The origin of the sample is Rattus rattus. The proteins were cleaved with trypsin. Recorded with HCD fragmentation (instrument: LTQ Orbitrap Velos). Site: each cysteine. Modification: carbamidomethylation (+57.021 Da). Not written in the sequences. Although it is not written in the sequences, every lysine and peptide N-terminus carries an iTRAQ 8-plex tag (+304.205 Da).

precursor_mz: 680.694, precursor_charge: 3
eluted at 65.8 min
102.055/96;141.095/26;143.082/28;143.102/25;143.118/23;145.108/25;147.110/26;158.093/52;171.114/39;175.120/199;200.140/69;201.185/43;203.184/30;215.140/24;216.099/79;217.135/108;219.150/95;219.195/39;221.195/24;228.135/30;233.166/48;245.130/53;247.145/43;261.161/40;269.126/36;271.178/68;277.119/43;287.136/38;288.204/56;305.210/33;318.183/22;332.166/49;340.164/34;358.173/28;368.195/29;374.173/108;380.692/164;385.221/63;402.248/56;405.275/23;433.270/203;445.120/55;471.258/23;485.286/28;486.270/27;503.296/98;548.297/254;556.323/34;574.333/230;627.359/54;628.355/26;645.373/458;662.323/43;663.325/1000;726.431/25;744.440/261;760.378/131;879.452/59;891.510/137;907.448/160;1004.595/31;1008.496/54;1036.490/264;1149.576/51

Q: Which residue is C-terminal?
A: R, that is, arginine.

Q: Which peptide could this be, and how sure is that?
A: QDDPFELFVAATNIR - almost certain, 99%

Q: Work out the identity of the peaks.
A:
102.055  imm(E)
143.082  internal AA
143.118  internal VA-CO
158.093  y1-NH3
171.114  internal VA
175.120  y1
200.140  internal NI-CO
216.099  internal TN
217.135  internal PF-CO
219.150  internal FV-CO
228.135  internal NI
233.166  internal LF-CO
245.130  internal PF
247.145  internal FV
261.161  internal LF
269.126  internal ATN-H2O
271.178  y2-NH3
277.119  internal FE
287.136  internal ATN
288.204  y2
305.210  intact tag
318.183  internal FVA
358.173  internal AATN
374.173  internal PFE
385.221  y3-NH3
402.248  y3
405.275  a1
433.270  b1
485.286  y4-H2O
486.270  y4-NH3
503.296  y4
548.297  b2
556.323  y5-H2O
574.333  y5
627.359  y6-H2O
628.355  y6-H2O iso1
645.373  y6
663.325  b3
726.431  y7-H2O
744.440  y7
760.378  b4
879.452  a5
891.510  y8
907.448  b5
1004.595  y9
1008.496  a6
1036.490  b6
1149.576  b7

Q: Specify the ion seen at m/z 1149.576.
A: The annotation at m/z 1149.576 is b7, which stands for the first 7 residues (QDDPFEL), charge 1+.

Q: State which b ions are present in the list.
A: b1, b2, b3, b4, b5, b6 and b7.

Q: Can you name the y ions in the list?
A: y1, y2, y3, y4, y5, y6, y7, y8 and y9.

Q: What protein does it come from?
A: RNA cytidine acetyltransferase (Nat10, A6HNS0, Rattus norvegicus), residues 89 to 103 (not unique: other genes encoding it, 1).